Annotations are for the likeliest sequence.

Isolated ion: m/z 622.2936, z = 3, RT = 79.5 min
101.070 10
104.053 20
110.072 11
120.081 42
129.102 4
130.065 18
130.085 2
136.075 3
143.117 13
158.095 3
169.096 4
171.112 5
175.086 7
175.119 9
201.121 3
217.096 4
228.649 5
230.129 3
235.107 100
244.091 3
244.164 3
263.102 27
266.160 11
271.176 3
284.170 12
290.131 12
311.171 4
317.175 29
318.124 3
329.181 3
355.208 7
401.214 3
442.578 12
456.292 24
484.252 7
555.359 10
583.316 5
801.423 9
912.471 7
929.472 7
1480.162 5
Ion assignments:
mz,ion
235.11,a2
120.08,Imm-F
263.10,b2
104.05,Imm-M
143.12,int GI-CO
284.17,y2
290.13,int MW-CO
110.07,Imm-H
266.16,y2-H2O
101.07,Imm-Q
801.42,y7
929.47,y8
355.21,y3
484.25,y4
583.32,y5
171.11,int GI
129.10,y1-H2O
318.12,int MW
401.21,y7(2+)
244.09,int ADG
130.09,y1-NH3
Possible sequences:
1. DFMWADGIQAFVEAHK, probability 90%
Backbone bonds with an ion: 7 of 15 | Source protein: Dipeptidase (HMPREF9195_01926, A0AA87NL07) | Protein positions: 210-225 | Observed mass: 1863.859 Da | Stretches of unproven order: D1-F2, M3-I8, A10-F11, H15-K16

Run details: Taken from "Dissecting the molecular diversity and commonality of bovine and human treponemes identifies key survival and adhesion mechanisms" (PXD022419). Recorded for this sample: material: cell pellet. The proteins underwent trypsin digestion. For these measurements the instrument was Q Exactive.